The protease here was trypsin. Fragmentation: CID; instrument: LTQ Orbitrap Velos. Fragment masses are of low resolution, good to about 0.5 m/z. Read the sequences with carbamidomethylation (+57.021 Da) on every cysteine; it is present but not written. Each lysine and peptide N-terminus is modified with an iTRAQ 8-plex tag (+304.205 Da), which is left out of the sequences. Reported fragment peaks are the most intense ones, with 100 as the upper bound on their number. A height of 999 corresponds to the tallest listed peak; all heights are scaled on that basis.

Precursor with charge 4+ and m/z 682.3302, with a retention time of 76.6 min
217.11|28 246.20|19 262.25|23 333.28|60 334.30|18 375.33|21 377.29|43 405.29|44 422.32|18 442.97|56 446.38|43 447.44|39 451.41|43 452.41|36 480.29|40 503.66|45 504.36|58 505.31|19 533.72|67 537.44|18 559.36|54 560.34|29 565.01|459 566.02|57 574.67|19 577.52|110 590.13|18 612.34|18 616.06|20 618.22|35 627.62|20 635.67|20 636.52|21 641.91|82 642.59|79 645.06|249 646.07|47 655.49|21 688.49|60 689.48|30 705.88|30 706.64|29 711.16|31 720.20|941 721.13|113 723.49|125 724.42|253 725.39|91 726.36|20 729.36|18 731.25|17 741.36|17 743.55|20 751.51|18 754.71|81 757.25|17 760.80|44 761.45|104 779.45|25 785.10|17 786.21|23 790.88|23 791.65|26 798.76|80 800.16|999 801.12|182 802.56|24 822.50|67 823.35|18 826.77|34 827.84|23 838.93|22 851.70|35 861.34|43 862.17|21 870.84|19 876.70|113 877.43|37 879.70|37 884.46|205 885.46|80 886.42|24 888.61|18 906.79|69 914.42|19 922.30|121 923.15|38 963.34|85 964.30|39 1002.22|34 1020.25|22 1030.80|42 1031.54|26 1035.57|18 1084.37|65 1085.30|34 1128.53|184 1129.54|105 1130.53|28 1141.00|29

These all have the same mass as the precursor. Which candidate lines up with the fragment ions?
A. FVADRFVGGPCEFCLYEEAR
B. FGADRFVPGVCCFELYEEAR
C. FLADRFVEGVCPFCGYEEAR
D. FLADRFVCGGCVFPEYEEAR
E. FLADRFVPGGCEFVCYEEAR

Answer: C
How many b and y ions does each candidate match? 10 for A, 8 for B, 22 for C, 12 for D and 13 for E.

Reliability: very strong
Identified fragments: [(375.33, "y3"), (504.36, "y4"), (505.31, "y4 M+1"), (565.01, "y9^2+"), (577.52, "b7^2+"), (636.52, "b3"), (641.91, "b8^2+"), (645.06, "y10^2+"), (720.20, "b10^2+"), (724.42, "y6"), (725.39, "y6 M+1"), (800.16, "b11^2+"), (884.46, "y7"), (885.46, "y7 M+1"), (922.30, "b13^2+"), (1031.54, "y8"), (1128.53, "y9"), (1129.54, "y9 M+1")]